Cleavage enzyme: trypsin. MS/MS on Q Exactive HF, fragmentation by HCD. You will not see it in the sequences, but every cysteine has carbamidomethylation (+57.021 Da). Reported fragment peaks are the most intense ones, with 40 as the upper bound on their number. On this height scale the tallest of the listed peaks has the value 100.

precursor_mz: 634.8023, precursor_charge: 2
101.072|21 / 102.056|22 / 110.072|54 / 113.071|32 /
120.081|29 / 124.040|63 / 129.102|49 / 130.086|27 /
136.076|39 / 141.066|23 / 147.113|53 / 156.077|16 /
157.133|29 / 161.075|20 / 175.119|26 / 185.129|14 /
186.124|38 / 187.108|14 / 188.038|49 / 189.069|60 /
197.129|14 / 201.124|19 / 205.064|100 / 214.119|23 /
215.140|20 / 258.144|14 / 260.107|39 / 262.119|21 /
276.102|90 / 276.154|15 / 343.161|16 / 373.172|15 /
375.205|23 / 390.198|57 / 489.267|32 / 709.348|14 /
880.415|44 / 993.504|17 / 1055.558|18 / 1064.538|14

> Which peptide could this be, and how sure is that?
1. GM[+15.9949]ALGNGYVNEK - almost certain

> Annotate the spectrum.
imm. E at 102.056, y1-H2O at 129.102, y1-NH3 at 130.086, imm. Y at 136.076, b2-CH4SO at 141.066, y1 at 147.113, internal AL-CO at 157.133, internal AL at 185.129, internal VN-CO at 186.124, b2 at 205.064, internal VN at 214.119, y2-H2O at 258.144, b3 at 276.102, y2 at 276.154, internal VNE at 343.161, y3-NH3 at 373.172, y3 at 390.198, y4 at 489.267, y6 at 709.348, y8 at 880.415, y9 at 993.504, y10 at 1064.538

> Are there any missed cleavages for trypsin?
No site was missed.

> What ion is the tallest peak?
m/z: 205.064 | Ion: b2 | Description: the first 2 residues (GM), charge 1+